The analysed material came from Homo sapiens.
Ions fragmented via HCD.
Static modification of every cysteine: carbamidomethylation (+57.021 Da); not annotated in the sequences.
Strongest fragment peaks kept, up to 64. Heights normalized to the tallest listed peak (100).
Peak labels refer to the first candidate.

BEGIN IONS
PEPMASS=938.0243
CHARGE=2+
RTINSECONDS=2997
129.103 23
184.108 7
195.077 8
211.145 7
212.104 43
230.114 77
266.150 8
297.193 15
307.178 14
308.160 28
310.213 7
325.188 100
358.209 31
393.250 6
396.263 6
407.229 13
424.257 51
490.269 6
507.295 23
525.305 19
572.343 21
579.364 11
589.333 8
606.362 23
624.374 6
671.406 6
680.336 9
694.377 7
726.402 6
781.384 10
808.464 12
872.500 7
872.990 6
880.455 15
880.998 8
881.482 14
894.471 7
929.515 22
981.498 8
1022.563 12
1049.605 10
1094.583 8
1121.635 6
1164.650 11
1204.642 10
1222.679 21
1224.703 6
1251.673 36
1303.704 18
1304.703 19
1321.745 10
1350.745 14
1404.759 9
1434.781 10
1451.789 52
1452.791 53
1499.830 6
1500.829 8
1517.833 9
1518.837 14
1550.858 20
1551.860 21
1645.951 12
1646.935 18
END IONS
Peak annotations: 325.188 b3, 230.114 y2, 1452.791 y13 13C, 1451.789 y13, 424.257 b4, 212.104 b2, 1251.673 y11, 358.209 y3, 308.160 b3-NH3, 507.295 b5-H2O, 606.362 b6-H2O, 929.515 p-NH3^2, 1551.860 y14 13C, 572.343 y5, 1550.858 y14, 525.305 b5, 1304.703 b12 13C, 1303.704 b12, 297.193 a3, 307.178 b3-H2O, 1350.745 y12, 1518.837 b14 13C, 407.229 b4-NH3, 808.464 y7, 1164.650 y10, 1049.605 y9, 1204.642 b11, 1517.833 b14, 1404.759 b13, 1500.829 b14-H2O 13C, 880.998 y16^2, 195.077 b2-NH3, 310.213 internal-PLV, 211.145 internal-PL, 184.108 a2, 694.377 b7-NH3, 1499.830 b14-H2O, 396.263 a4, 671.406 y6, 624.374 b6, 726.402 y13^2
Leading candidate: NPLVTVSDLQHVTLKPN
Confidence: very high
PTMs: none | Elemental formula: C83H139N23O26 | Calculated monoisotopic mass: 1874.0262 Da | Precursor mass error: +4.2 ppm | Explained intensity: 78% | Organism: Homo sapiens | Measured neutral mass: 1874.034 Da | Order not fixed by the main ion series: L9-Q10, P16-N17